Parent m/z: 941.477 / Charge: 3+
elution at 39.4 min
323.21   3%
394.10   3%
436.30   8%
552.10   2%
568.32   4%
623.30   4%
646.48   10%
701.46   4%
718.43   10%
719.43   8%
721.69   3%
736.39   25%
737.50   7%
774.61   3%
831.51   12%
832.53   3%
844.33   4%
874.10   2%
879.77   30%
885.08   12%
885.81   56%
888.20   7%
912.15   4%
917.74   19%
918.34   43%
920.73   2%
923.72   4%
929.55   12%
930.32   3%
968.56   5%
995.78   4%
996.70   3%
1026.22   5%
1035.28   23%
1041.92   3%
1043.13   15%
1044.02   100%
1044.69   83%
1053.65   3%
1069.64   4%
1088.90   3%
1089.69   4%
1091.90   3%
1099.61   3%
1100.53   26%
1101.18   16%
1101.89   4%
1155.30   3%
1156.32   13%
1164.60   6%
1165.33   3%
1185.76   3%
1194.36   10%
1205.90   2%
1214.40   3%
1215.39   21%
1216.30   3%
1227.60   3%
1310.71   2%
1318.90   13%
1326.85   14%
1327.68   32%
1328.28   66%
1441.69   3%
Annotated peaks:
y24++: 1044.02
y29+++: 885.81
y29++: 1327.68
y25++: 1100.53
b7: 736.39
y24-H2O++: 1035.28
y27++: 1215.39
y29-H2O++: 1318.90
y9: 831.51
b7-H2O: 718.43
y6: 646.48
b27++: 1194.36
y4: 436.30
b7 M+1: 737.50
y20++: 888.20
y26++: 1164.60
y10: 968.56
y11: 1069.64
b6: 623.30
y23++: 995.78
y21++: 923.72
y8: 774.61
y9 M+1: 832.53
b24++: 1053.65
b4: 394.10
y13: 1227.60
ID: APPQTQLPSGASSGTGSASATHGGAPLPGTR[Label:13C(6)] - 99%
Mods: a heavy SILAC label on R31
Molecular formula: C111[13C]6H190N38O43
Calculated mass: 2821.4050 Da
Explained intensity: 49%
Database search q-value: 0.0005
Species: Mus musculus
Order taken from the database: A1-P2, P3-Q4, S9-G10, S12-A18, S19-A20, P26-L27, P28-R31

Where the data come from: The sample under study is from Mus musculus. Sample conditions: strain: TtT/GF; material: cultured cells; silac mix: vehicle (light) and TGFβ (heavy); fraction: fraction 24. Digestion enzyme: trypsin. The spectra were recorded on LTQ Orbitrap. Fragment tolerance: 0.5 m/z.